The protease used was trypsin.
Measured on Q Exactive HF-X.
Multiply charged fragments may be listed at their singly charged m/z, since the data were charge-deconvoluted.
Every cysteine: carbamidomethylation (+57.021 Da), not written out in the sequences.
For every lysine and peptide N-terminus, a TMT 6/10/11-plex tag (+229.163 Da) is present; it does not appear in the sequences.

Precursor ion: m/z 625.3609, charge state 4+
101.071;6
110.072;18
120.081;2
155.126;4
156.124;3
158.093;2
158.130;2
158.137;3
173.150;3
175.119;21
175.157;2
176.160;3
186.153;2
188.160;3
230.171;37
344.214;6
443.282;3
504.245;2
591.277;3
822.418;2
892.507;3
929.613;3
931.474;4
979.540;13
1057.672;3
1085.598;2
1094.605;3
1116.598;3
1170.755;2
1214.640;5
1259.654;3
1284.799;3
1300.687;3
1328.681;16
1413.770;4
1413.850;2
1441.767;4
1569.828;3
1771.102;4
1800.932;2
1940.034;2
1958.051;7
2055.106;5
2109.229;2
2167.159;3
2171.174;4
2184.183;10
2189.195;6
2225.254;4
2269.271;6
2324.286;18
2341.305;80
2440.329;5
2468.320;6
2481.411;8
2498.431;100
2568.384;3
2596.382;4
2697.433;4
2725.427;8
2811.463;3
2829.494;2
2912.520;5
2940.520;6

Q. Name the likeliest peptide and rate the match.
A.
1. CNSHKENIQGQLKVR: 0.99

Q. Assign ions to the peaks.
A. 101.071 immonium Q, 110.072 immonium H, 158.093 y1-17, 175.119 y1, 230.171 intact tag, 504.245 b2, 591.277 b3, 929.613 y6, 1057.672 y7, 1085.598 b5, 1170.755 y8, 1214.640 b6, 1284.799 y9, 1300.687 a7, 1328.681 b7, 1413.770 a8, 1413.850 y10, 1441.767 b8, 1569.828 b9, 1771.102 y11, 2109.229 y14, 2225.254 b13, 2498.431 prec

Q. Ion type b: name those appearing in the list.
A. b2, b3, b5, b6, b7, b8, b9 and b13.